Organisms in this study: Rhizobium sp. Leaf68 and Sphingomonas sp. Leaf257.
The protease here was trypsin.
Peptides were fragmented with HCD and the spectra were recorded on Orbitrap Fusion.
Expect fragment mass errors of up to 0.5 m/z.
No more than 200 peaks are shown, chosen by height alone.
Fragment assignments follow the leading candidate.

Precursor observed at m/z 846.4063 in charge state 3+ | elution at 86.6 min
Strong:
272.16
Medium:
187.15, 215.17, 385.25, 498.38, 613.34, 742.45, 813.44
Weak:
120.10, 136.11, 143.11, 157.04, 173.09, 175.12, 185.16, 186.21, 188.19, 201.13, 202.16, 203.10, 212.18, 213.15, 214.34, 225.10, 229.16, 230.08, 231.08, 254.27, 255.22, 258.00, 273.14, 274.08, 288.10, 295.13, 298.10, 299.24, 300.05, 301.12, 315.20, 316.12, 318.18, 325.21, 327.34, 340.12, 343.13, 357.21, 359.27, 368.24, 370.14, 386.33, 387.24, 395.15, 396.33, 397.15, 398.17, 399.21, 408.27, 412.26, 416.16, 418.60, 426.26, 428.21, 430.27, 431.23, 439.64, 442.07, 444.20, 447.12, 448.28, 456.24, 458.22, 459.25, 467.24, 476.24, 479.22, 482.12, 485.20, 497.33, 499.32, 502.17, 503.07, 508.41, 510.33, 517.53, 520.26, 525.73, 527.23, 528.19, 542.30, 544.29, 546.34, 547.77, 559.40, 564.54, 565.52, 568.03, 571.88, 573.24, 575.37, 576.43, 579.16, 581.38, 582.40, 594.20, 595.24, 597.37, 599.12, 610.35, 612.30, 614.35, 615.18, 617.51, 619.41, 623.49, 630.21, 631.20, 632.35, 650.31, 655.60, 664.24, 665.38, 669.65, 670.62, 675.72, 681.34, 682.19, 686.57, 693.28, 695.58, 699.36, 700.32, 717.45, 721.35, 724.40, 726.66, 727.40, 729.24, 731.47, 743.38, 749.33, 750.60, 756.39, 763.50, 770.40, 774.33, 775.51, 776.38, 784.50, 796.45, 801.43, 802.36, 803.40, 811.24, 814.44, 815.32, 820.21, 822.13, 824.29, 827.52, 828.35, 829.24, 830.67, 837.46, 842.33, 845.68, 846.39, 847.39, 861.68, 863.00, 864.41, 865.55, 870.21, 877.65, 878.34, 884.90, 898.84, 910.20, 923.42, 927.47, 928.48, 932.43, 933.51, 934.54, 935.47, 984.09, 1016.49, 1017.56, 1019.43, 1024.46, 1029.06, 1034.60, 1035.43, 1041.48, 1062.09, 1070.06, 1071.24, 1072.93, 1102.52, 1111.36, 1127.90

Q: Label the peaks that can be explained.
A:
  175.12 y1
  385.25 y3
  498.38 y4
  613.34 y5
  742.45 y6
  813.44 y7
  927.47 y8
  215.17 b2
  444.20 b5
  864.41 b9
  187.15 a2
  272.16 y2 or b3
  120.10 imm. F
  386.33 y3 isotope
  499.32 y4 isotope
  614.35 y5 isotope
  814.44 y7 isotope
  928.48 y8 isotope

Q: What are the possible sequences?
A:
#1 TLGATADSFSTEIDSNNAEDLLPR 0.99